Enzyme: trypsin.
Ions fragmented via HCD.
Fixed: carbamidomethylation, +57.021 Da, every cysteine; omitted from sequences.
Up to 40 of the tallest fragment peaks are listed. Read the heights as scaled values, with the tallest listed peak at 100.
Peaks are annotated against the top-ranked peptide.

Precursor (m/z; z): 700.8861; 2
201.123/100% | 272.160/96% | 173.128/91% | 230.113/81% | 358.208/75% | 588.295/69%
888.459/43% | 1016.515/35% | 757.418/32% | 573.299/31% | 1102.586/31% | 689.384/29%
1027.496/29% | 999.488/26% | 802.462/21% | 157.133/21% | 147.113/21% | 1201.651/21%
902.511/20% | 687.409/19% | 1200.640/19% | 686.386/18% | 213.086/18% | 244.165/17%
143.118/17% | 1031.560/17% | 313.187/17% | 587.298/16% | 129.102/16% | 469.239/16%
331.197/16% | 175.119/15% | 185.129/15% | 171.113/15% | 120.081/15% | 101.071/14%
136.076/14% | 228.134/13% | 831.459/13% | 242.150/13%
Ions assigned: {"147.113": "y(1)", "358.208": "y(3)", "573.299": "y(5)", "686.386": "y(6)", "757.418": "y(7)", "888.459": "y(8)", "1016.515": "y(9)", "1200.640": "y(11)", "201.123": "b(2)", "272.160": "b(3)", "129.102": "y(1)-H2O", "469.239": "y(4)-NH3", "999.488": "y(9)-NH3", "173.128": "a(2)", "244.165": "a(3)", "157.133": "int. IA-CO", "185.129": "int. IA", "242.150": "int. IQ", "313.187": "int. AIQ", "101.071": "imm. Q", "1201.651": "y(11) M+1"}
Proposed sequence: SIAIQMALSQPNK (confident, 99%)
Formula: C60H105N17O19S
Calculated mass: 1399.7493 Da
Intensity explained: 61%
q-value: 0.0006
Neutral mass: 1399.758 Da
Cleavage: one end was not made by the enzyme
Residues whose order the peaks leave open: S1-I2, S9-Q10, P11-N12